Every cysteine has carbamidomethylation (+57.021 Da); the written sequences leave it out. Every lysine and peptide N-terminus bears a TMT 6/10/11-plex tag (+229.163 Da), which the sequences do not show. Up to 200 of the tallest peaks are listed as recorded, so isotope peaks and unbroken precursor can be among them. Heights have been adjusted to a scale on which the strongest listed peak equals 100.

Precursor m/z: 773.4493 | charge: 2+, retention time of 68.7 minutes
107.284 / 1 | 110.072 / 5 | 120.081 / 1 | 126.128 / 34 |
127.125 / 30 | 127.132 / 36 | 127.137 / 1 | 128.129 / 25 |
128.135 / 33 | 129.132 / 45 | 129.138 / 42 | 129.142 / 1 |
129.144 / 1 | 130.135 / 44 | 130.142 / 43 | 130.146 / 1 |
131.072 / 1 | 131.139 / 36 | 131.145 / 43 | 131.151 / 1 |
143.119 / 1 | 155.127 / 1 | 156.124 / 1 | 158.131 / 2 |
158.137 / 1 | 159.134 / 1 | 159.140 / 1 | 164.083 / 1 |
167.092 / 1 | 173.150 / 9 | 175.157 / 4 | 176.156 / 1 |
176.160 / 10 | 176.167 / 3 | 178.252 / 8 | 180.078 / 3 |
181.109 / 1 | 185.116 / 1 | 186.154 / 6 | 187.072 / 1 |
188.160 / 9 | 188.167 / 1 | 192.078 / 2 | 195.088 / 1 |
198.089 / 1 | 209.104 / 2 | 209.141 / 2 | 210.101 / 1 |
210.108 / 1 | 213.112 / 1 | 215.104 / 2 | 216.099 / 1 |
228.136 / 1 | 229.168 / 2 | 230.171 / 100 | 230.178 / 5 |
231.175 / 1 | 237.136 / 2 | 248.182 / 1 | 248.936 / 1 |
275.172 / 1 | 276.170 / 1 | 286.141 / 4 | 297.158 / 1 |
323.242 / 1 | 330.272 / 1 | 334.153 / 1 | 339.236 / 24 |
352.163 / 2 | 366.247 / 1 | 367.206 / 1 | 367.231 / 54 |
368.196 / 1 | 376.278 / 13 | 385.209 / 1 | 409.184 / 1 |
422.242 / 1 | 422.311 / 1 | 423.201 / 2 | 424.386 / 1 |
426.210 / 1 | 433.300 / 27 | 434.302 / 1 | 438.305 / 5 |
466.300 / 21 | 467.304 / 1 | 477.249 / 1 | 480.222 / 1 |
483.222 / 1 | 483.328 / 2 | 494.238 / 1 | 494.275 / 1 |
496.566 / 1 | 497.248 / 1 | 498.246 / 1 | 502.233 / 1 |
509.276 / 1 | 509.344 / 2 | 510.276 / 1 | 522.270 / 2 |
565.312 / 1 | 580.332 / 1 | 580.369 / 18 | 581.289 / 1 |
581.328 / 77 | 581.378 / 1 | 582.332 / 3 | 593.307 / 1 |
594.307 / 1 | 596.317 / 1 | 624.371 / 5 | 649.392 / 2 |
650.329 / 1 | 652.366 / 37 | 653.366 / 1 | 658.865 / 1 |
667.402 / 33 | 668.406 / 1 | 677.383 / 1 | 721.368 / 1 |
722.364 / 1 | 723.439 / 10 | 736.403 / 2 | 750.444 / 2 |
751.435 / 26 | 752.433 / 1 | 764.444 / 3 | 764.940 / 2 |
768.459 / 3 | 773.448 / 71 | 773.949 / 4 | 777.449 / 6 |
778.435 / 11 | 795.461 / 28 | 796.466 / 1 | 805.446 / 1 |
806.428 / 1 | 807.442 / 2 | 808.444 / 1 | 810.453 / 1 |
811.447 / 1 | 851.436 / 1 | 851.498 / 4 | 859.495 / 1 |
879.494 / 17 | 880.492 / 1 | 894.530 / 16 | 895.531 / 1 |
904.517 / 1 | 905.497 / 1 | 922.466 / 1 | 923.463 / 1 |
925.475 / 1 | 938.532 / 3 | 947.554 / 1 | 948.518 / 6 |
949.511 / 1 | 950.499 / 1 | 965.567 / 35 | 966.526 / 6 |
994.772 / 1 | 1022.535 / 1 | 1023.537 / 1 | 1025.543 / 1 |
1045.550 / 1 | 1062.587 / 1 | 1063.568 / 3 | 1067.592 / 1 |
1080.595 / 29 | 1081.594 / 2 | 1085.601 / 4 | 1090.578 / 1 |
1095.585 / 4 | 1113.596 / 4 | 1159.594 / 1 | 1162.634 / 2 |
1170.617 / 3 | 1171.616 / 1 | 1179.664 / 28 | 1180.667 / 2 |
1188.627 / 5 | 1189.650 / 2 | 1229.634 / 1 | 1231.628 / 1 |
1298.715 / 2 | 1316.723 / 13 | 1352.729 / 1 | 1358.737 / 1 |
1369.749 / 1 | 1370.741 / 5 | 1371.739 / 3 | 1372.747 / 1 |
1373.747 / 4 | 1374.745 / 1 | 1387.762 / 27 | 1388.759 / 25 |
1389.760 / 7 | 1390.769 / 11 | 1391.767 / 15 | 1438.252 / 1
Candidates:
* HVDAVQSFGK (0.99)
Mods: only the fixed ones
Calculated mass: 1544.8717 Da
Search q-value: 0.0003
Protein match: Cysteine desulfurase IscS (iscS, B8FQR1)
Taxon: Desulfitobacterium hafniense
Observed mass: 1544.884 Da
Termini: one end was not made by the enzyme
Fragment assignments: 110.072 H immonium, 120.081 F immonium, 126.128 tag reporter, 127.125 tag reporter, 127.132 tag reporter, 127.137 tag reporter, 128.129 tag reporter, 128.135 tag reporter, 129.132 tag reporter, 129.138 tag reporter, 129.142 tag reporter, 129.144 tag reporter, 130.135 tag reporter, 130.142 tag reporter, 130.146 tag reporter, 131.139 tag reporter, 131.145 tag reporter, 131.151 tag reporter, 187.072 internal-DA, 198.089 internal-QS-18, 215.104 internal-VD, 216.099 internal-QS, 228.136 internal-VQ, 230.171 tag ion, 231.175 tag ion iso1, 286.141 internal-VDA, 339.236 a1, 367.231 b1, 376.278 y1, 385.209 internal-VDAV, 433.300 y2, 434.302 y2 iso1, 438.305 a2, 466.300 b2, 467.304 b2 iso1, 580.369 y3, 581.328 b3, 581.378 y3 iso1, 582.332 b3 iso1, 624.371 a4, 649.392 y4-18, 652.366 b4, 653.366 b4 iso1, 667.402 y4, 668.406 y4 iso1, 723.439 a5, 751.435 b5, 752.433 b5 iso1, 764.444 p-18(2+), 764.940 p-18(2+) iso1, 773.448 p(2+), 773.949 p(2+) iso1, 777.449 y5-18, 778.435 y5-17, 795.461 y5, 796.466 y5 iso1, 851.498 a6, 879.494 b6, 880.492 b6 iso1, 894.530 y6, 895.531 y6 iso1, 938.532 a7, 947.554 y7-18, 948.518 b7-18, 965.567 y7, 966.526 b7, 1062.587 y8-18, 1063.568 y8-17, 1080.595 y8, 1081.594 y8 iso1, 1085.601 a8, 1095.585 b8-18, 1113.596 b8, 1162.634 y9-17, 1170.617 b9, 1171.616 b9 iso1, 1179.664 y9, 1180.667 y9 iso1

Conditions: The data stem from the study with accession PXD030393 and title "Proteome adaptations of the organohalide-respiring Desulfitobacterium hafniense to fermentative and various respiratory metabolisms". In terms of species, the sample is from Desulfitobacterium hafniense DCB-2. Desulfitobacterium hafniense strain DCB-2 was grown in six conditions (pyruvate fermentation and five respiratory combinations of electron donors: pyruvate, lactate, H2; and acceptors: fumarate, the organohalide 3-chloro-4-hydroxyphenylacetate) to identify proteins linked to each energy metabolism. Triplicate cultures (18 samples) were split over two TMT10plex sets with a pooled bridge channel, each set fractionated into 12 OFF-Gel fractions. Experimental condition: strain: DCB-2; material: cells; extract: OFF-Gel peptide fraction; fraction: 09. Peptides were generated by digestion with trypsin. Fragmentation by HCD; spectra measured on Orbitrap Fusion Lumos.